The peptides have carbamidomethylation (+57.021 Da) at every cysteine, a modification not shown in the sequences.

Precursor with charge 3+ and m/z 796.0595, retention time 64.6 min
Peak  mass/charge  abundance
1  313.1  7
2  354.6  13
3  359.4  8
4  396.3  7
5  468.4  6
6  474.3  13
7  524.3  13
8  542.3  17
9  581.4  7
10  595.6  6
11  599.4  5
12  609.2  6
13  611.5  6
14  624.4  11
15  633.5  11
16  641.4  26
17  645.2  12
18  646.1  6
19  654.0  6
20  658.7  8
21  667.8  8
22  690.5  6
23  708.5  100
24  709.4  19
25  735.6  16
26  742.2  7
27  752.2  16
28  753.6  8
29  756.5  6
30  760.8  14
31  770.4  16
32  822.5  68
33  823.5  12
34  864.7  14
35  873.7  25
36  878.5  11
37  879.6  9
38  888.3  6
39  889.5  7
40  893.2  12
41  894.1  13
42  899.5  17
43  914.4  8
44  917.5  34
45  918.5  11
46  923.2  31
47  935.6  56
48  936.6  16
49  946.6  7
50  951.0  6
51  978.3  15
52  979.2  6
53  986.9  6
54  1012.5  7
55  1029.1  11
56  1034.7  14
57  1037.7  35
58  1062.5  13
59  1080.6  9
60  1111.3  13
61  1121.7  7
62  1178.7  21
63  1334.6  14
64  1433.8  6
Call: [+27.9949]-HFTQVEFYQGSVLNPHDLAR (fairly high, 85%) or something else (very low, 15%)
PTMs: formylation on the N-terminus; Chemical formula: C108H156N30O32; Calculated monoisotopic mass: 2385.1502 Da; Precursor mass error: +2.7 ppm; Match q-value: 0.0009; Neutral mass: 2385.157 Da; Order not shown by the fragments: T3-Q4, L18-R20
Assigned peaks: b2 (313.1), y3 (359.4), b3-H2O (396.3), y8++ (468.4), y4 (474.3), b4-H2O (524.3), b4 (542.3), y5 (611.5), b10-H2O++ or b5-NH3 (624.4), b10++ (633.5), b5 (641.4), y12++ (654.0), b11-H2O++ (667.8), y6-H2O (690.5), y6 (708.5), y6 M+1 (709.4), y13++ (735.6), b6 (770.4), y7 (822.5), y7 M+1 (823.5), y15-H2O++ (864.7), y15++ (873.7), a7 (889.5), b7-H2O (899.5), b7 (917.5), y16++ (923.2), y8 (935.6), y8 M+1 (936.6), y9 (1034.7), y18++ (1037.7), b8-H2O (1062.5), b8 (1080.6), y19++ (1111.3), y10 (1121.7), y11 (1178.7), b11-H2O (1334.6), b12-H2O (1433.8)

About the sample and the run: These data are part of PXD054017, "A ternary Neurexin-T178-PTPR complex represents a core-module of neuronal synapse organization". Organisms in this study: Mus musculus and Rattus norvegicus. Sample conditions: material: brain membrane fraction; treatment: affinity purification with anti-NRX1-3; method: Orbitrap Elite, CID top10. Proteolytic enzyme: trypsin. Fragmentation technique: CID. Expect fragment mass errors of up to 0.5 m/z.